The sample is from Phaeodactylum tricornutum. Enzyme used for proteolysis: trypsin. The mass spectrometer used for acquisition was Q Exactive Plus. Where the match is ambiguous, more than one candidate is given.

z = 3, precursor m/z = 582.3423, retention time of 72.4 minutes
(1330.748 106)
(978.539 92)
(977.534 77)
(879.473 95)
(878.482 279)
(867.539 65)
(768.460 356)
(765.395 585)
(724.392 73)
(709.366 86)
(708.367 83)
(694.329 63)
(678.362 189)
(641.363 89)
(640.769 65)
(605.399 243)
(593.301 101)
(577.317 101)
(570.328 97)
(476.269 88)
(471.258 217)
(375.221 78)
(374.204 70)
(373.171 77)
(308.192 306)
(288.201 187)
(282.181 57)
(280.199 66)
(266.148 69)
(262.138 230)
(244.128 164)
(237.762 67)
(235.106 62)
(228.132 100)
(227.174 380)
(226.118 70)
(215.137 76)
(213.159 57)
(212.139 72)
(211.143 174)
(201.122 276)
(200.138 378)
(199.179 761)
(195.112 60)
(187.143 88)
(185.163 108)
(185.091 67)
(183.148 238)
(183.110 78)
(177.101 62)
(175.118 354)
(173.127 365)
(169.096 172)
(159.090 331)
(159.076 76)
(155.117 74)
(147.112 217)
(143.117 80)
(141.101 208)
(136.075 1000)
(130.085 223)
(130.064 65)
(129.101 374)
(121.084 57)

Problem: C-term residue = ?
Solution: Residue: lysine (K).

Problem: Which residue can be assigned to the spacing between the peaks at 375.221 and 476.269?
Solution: The difference is 101.048, which corresponds to threonine (T), residue mass 101.048.

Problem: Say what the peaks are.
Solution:
m/z 147.11: y1
m/z 262.14: y2
m/z 375.22: y3
m/z 476.27: y4
m/z 577.32: y5
m/z 678.36: y6
m/z 765.40: y7
m/z 878.48: y8
m/z 977.53: y9
m/z 724.39: y13²⁺
m/z 227.17: b2
m/z 605.40: b6
m/z 768.46: b7
m/z 867.54: b8
m/z 129.10: y1-H2O
m/z 130.09: y1-NH3
m/z 244.13: y2-H2O
m/z 280.20: b3-H2O
m/z 199.18: a2
m/z 141.10: int AP-CO
m/z 169.10: int AP
m/z 173.13: int LS-CO
m/z 183.11: int LS-H2O
m/z 183.15: int PI-CO
m/z 185.16: int VL-CO
m/z 187.14: int TL-CO
m/z 195.11: int PP
m/z 201.12: int LS
m/z 211.14: int PI
m/z 213.16: int VL
m/z 215.14: int TL
m/z 266.15: int APP
m/z 282.18: int IAP
m/z 308.19: int PPI
m/z 374.20: int PIY
m/z 471.26: int PPIY
m/z 570.33: int PPIYV
m/z 136.08: imm Y
m/z 978.54: y9 isotope

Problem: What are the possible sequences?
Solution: LIAPPIYVLSTTTLDK - 99%

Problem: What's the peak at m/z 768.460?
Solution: That's b7 at m/z 768.460, in other words the first 7 residues (LIAPPIY), charge 1+.

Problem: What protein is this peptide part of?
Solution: S1 motif domain-containing protein (PTTT1_LOCUS52902, A0A8J9X8M4), residues 241 to 256.

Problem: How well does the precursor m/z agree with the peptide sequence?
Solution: With a calculated m/z of 582.3414, the error comes to +1.6 ppm.